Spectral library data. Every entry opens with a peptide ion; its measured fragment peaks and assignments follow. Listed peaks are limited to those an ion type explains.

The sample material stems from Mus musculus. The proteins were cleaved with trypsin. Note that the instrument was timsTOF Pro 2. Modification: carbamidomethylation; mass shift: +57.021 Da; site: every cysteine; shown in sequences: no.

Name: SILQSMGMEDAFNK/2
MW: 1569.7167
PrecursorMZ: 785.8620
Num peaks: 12
261.16 13 y2
594.28 13 y5
629.27 18 y11 2+
677.30 15 y12-NH3 2+
777.35 12 precursor-NH3 2+
854.37 19 y7
911.39 86 y8
1042.44 31 y9
1129.46 100 y10
1240.51 13 y11-NH3
1257.51 23 y11
1370.61 13 y12
Reliability: 0.99